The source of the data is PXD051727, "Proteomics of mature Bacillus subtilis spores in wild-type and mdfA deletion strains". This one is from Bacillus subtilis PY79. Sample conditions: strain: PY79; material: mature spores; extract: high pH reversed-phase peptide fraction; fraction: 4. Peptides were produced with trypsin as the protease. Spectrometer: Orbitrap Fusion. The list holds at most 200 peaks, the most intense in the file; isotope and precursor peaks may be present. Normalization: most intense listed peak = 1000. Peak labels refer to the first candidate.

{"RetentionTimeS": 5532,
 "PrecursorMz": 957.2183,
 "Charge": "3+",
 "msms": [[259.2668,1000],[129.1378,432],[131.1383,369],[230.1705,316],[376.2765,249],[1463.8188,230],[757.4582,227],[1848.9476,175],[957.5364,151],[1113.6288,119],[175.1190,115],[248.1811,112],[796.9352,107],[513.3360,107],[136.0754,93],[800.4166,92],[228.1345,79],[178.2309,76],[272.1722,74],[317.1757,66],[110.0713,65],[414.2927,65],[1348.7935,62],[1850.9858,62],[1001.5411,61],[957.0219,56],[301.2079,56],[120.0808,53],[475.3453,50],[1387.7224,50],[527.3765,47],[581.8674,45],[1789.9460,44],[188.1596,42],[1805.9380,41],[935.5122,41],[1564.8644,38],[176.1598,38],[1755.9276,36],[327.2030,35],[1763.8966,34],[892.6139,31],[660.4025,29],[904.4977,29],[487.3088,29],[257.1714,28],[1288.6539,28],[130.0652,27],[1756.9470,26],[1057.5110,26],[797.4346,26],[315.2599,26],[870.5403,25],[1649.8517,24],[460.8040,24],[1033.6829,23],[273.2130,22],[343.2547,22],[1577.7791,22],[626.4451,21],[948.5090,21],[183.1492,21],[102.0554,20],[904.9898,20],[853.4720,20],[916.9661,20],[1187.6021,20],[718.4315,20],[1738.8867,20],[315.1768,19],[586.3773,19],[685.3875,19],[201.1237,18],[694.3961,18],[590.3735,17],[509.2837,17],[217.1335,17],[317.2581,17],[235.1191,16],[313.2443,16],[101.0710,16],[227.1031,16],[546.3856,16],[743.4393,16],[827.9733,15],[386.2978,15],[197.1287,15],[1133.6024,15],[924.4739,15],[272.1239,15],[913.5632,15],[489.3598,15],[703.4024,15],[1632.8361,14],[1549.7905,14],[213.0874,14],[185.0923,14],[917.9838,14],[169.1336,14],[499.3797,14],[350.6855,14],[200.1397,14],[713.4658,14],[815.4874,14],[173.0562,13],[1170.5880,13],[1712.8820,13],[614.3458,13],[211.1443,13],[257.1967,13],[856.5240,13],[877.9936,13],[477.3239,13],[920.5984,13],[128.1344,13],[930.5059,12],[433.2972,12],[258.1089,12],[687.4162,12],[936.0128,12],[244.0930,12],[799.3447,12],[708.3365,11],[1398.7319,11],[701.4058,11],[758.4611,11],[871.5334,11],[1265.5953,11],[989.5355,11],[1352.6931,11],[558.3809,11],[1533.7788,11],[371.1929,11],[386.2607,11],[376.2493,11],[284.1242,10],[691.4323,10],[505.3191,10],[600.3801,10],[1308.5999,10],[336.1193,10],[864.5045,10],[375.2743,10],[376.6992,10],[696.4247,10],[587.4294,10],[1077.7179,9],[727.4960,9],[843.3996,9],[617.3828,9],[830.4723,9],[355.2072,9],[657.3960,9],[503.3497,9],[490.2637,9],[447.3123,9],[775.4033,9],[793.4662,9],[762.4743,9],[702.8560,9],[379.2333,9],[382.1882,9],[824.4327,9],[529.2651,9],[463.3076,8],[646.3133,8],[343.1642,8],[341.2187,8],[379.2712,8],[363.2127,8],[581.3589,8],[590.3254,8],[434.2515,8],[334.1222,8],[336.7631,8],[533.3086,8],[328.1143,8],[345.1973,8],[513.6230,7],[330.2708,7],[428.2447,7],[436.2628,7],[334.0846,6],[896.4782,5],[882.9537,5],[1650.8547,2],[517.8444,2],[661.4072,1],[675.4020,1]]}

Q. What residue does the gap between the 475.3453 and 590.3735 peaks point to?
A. The residue mass of aspartate (D) is 115.0269, which matches the gap of 115.0282.

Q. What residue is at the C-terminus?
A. Lysine (K).

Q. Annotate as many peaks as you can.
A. Q immonium 101.0710; E immonium 102.0554; F immonium 120.0808; reporter 128.1344; reporter 129.1378; reporter 131.1383; Y immonium 136.0754; tag ion 230.1705; y1 376.2765; b3^2 379.2712; b4^2 460.8040; y2 475.3453; b6^2 581.8674; b1 587.4294; y3 590.3735; b7^2 617.3828; y4-17 701.4058; y4 718.4315; b10^2 796.9352; b10^2 isotope 797.4346; b11^2 853.4720; b4 920.5984; b5 1033.6829; b8 1348.7935; b9 1463.8188

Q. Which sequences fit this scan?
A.
1) (tmt)-K(tmt)LGYIEADDELFISVQDVK(tmt) [0.90]